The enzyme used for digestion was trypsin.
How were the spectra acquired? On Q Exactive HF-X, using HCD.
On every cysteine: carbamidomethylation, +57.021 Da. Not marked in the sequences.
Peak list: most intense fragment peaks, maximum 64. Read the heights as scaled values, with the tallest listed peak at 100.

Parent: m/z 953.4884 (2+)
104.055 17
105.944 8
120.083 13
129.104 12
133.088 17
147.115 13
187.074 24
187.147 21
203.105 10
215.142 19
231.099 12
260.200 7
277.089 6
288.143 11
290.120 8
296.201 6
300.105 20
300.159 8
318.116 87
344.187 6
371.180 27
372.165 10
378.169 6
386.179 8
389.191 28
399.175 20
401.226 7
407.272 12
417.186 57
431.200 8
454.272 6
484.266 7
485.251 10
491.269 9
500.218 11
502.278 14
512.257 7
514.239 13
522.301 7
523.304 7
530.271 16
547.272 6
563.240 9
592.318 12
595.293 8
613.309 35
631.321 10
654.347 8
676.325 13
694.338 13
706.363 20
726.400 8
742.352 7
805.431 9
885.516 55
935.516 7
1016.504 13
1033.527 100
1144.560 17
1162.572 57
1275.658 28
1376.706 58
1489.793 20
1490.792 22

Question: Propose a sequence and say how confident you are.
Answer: EGMVITIEPMVNTGTWK
Match probability: 0.99
Also possible: nothing close

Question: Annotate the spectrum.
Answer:
- y1, 147.12
- y4, 491.27
- y5, 592.32
- y6, 706.36
- y7, 805.43
- y9, 1033.53
- y10, 1162.57
- y11, 1275.66
- y12, 1376.71
- y13, 1489.79
- b2, 187.07
- b3, 318.12
- b4, 417.19
- b5, 530.27
- b6, 631.32
- y1-H2O, 129.10
- y9-NH3, 1016.50
- y10-H2O, 1144.56
- b3-H2O, 300.11
- b4-H2O, 399.18
- b5-H2O, 512.26
- b6-H2O, 613.31
- b7-H2O, 726.40
- a3, 290.12
- a4, 389.19
- a5, 502.28
- internal IT-CO, 187.15
- internal IT, 215.14
- internal GMV, 288.14
- internal TIE, 344.19
- internal GMVI, 401.23
- imm(M), 104.06
- y13 isotope, 1490.79

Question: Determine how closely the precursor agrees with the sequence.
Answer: By calculation the m/z is 953.4761, which means an error of +12.9 ppm.

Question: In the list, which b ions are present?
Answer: b2, b3, b4, b5 and b6.

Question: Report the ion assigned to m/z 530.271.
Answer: The peak at m/z 530.271 comes from b5, that is, the first 5 residues (EGMVI), charge 1+.